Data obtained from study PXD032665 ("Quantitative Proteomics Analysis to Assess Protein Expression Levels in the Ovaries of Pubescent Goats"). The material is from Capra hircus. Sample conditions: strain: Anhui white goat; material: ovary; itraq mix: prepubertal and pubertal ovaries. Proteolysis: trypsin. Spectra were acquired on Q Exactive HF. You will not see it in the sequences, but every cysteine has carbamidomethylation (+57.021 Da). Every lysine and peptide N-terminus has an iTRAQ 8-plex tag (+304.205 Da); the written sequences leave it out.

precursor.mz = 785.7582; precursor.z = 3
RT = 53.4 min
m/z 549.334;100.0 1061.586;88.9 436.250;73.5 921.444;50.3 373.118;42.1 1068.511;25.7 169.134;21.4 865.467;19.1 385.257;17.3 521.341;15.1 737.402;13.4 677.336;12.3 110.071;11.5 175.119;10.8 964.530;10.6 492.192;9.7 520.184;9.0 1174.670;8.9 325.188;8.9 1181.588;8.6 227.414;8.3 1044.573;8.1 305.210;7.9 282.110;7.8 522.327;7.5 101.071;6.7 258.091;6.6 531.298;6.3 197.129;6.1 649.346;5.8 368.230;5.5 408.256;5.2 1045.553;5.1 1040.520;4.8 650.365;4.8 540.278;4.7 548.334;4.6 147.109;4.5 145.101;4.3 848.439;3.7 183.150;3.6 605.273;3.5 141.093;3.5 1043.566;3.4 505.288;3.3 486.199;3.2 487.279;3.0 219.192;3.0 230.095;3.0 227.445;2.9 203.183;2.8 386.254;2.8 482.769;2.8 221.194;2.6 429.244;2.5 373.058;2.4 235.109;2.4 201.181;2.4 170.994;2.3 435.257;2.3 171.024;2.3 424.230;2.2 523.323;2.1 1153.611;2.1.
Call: MIPCDFLIPVQSQHPIR
Probability: 99%
Elemental formula: C99[13C]7H171N28[15N]O27S2
Precursor error: -0.8 ppm
Share of listed intensity explained: 86%
Backbone bonds with an ion: 12 of 16
Observed mass: 2354.253 Da
Fragment ions:
101.07 immonium Q
110.07 immonium H
169.13 internal PV-CO
175.12 y1
197.13 internal PV
230.10 internal PC-CO
258.09 internal PC
305.21 cleaved tag
325.19 internal PVQ
368.23 y3-NH3
373.12 internal PCD
385.26 y3
408.26 a1
424.23 y7-H2O(2+)
436.25 b1
482.77 y8(2+)
486.20 internal IPCD
505.29 y4-NH3
520.18 internal PCDF
521.34 a2
531.30 y9(2+)
540.28 internal PVQSQ
549.33 b2
650.37 y5
677.34 internal PVQSQH
737.40 y6
848.44 y7-NH3
865.47 y7
921.44 b5
964.53 y8
1040.52 a6
1043.57 y9-H2O
1044.57 y9-NH3
1061.59 y9
1068.51 b6
1174.67 y10
1181.59 b7